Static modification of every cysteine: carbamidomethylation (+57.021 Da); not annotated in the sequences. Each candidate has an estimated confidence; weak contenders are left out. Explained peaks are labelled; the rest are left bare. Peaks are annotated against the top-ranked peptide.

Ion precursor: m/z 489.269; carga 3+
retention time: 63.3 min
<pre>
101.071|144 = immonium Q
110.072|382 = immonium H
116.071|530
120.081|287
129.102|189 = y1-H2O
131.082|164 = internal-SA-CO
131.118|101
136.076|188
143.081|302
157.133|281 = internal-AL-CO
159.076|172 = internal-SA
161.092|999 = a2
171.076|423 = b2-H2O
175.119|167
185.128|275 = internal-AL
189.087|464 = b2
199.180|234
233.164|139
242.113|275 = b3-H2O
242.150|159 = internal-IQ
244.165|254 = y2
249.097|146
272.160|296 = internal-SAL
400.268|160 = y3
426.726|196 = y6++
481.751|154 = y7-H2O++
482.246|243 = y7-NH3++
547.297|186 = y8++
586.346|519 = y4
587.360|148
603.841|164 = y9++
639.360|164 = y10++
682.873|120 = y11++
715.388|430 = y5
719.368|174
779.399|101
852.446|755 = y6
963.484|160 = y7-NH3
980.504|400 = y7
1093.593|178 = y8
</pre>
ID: TSALIQHEWRPK, 0.99
Chemical formula: C66H104N20O18 | Explained intensity: 77% | Cleavages seen: 10 of 11 | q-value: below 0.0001 | Order taken from the database: P11-K12

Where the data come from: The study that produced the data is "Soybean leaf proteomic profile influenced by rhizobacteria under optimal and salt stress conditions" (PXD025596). Material from Glycine max was analysed. Sample details: material: leaf; setting: growth chamber, vermiculite; time: 28 days after planting. Digestion protease: trypsin. The measurements were made on Q Exactive HF.